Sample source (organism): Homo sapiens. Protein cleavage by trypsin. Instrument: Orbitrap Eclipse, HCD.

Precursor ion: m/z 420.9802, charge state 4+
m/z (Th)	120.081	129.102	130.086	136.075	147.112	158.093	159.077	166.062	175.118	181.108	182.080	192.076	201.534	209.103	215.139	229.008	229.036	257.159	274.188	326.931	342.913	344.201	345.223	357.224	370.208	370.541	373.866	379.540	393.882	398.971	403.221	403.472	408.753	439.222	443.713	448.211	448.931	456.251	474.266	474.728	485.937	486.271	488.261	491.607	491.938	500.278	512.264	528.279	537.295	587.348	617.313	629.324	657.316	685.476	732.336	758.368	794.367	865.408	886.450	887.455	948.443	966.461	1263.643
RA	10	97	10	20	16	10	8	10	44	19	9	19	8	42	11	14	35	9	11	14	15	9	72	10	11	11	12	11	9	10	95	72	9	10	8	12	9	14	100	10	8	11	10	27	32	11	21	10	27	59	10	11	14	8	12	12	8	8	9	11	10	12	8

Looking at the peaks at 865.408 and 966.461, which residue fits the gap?
The gap equals 101.053 and corresponds to threonine (T), which has a residue mass of 101.048.

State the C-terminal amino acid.
The residue is arginine (R).

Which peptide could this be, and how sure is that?
AHERLEETKLEAVR 99%

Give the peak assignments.
y4 474.266; b10^3 403.221; y3 345.223; y5 587.348; y1 175.118; b2 209.103; y12^3 iso1 491.938; y13^3 537.295; y12^3 491.607; a2 181.108; y4-H2O 456.251; b8 966.461; y2 274.188; b8-H2O 948.443; int(ERLE) 528.279; b8-H2O^2 474.728; y1-NH3 158.093; y7^2 408.753; y2-NH3 257.159; b7 865.408

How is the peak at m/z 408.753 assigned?
Ion y7^2 is the peak at m/z 408.753: the last 7 residues (TKLEAVR), charge 2+.

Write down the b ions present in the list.
b2, b7, b8 and b10.

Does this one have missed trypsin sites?
2: after R4 and K9.